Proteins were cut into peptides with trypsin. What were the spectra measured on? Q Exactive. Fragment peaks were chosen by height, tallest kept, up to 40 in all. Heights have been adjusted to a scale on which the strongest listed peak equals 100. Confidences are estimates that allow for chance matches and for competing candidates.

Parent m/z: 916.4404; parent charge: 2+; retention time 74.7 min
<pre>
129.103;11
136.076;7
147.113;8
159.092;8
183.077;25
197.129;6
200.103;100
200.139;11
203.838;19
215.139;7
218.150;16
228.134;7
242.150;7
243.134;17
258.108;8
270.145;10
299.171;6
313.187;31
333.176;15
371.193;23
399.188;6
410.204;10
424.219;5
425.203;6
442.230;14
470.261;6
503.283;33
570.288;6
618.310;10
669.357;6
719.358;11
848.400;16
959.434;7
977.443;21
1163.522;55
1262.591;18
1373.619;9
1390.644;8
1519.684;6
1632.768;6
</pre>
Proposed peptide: AQLEQVWEETDGLDAK (high)
Chemical formula: C79H122N20O30; Precursor mass error: +1.5 ppm; Intensity explained: 90%; Cleavages seen: 13 of 15; Measured neutral mass: 1830.866 Da; Stretches of unproven order: A1-Q2, G12-L13
Peak labels:
* 200.103 = b2
* 1163.522 = y10
* 503.283 = y5
* 313.187 = b3
* 183.077 = b2-NH3
* 371.193 = internal QLE
* 977.443 = y9
* 1262.591 = y11
* 243.134 = internal LE
* 218.150 = y2
* 848.400 = y8
* 333.176 = y3
* 442.230 = b4
* 200.139 = y2-H2O
* 719.358 = y7
* 129.103 = y1-H2O
* 618.310 = y6
* 1373.619 = y12-NH3
* 1390.644 = y12
* 258.108 = internal EQ
* 147.113 = y1
* 159.092 = imm W
* 215.139 = internal LE-CO
* 242.150 = internal QL
* 959.434 = y9-H2O
* 228.134 = internal QV
* 1519.684 = y13
* 669.357 = b6
* 1632.768 = y14
* 425.203 = b4-NH3
* 470.261 = internal LEQV
* 570.288 = b5
* 424.219 = b4-H2O